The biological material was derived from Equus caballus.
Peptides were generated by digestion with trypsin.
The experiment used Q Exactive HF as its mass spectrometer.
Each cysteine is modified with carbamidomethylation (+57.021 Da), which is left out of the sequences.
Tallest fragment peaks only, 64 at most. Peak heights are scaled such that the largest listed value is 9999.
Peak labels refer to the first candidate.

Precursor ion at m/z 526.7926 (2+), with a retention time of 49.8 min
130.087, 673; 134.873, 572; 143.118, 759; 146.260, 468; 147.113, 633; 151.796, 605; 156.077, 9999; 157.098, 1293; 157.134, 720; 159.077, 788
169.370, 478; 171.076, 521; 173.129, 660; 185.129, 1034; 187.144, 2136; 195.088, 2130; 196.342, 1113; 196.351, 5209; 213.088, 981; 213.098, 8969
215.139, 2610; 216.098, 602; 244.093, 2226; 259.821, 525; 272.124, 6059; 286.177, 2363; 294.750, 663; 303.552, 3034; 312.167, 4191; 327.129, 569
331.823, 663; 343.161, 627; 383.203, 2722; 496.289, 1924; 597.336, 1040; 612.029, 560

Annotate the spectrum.
| m/z | ion |
|---|---|
| 156.077 | y1 |
| 157.098 | b2 |
| 157.134 | internal AL-CO |
| 185.129 | internal AL |
| 187.144 | internal LT-CO |
| 195.088 | y2-H2O |
| 213.098 | y2 |
| 215.139 | internal LT |
| 244.093 | internal GDA |
| 272.124 | b3 |
| 286.177 | internal ALT |
| 312.167 | y3 |
| 343.161 | b4 |
| 383.203 | y4 |
| 496.289 | y5 |
| 597.336 | y6 |

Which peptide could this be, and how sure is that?
VGDALTLAVGH
ID confidence: 99%

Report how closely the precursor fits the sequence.
That is an error of +4.2 ppm, since the calculated m/z is 526.7904.

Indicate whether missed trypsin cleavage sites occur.
No missed sites.

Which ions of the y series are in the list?
y1, y2, y3, y4, y5 and y6.

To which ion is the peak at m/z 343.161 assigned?
The identity of the m/z 343.161 peak is b4: the first 4 residues (VGDA), charge 1+.